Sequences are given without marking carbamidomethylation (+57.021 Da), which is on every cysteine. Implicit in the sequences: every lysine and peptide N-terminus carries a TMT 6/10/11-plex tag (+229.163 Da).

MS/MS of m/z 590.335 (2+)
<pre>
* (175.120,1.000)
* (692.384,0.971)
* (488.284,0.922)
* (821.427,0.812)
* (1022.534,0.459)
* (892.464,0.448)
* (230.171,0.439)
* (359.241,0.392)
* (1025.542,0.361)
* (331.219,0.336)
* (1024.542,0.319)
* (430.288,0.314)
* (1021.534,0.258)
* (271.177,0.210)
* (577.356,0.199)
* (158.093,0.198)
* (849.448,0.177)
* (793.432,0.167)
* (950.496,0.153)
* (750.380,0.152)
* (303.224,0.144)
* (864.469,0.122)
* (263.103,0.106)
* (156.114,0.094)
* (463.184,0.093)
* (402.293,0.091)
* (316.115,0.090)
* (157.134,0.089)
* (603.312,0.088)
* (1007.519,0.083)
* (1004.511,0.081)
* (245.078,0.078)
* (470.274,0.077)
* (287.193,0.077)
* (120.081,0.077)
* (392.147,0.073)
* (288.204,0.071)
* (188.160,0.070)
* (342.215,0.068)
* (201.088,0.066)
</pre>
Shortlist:
1. TVFDEAIR (0.99)
Modified residues: only the fixed ones
Theoretical neutral mass: 1178.6498 Da
Share of listed intensity explained: 80%
Bond coverage: 7 of 7
Residues whose order the peaks leave open: none
Matched peaks:
y1: 175.120
y2: 288.204
y3: 359.241
y4: 488.284
y5: 603.312
y6: 750.380
y7: 849.448
b1: 331.219
b2: 430.288
b3: 577.356
b4: 692.384
b5: 821.427
b6: 892.464
y1-NH3: 158.093
y2-NH3: 271.177
y3-NH3: 342.215
y4-H2O: 470.274
a1: 303.224
a2: 402.293
a5: 793.432
a6: 864.469
internal EA: 201.088
internal DE: 245.078
internal FD: 263.103
internal DEA: 316.115
internal FDE: 392.147
internal FDEA: 463.184
immonium F: 120.081
intact tag: 230.171

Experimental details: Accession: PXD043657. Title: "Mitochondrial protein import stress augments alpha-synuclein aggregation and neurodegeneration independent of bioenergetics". The sample derives from Mus musculus. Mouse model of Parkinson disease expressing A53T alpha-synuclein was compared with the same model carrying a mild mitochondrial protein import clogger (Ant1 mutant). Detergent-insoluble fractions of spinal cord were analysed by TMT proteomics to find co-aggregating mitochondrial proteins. Experimental condition: material: spinal cord, Triton X-100 insoluble fraction; extract: 0.5% Triton X-100 insoluble fraction. Cleaved with trypsin. Instrument for these spectra: Orbitrap Fusion Lumos.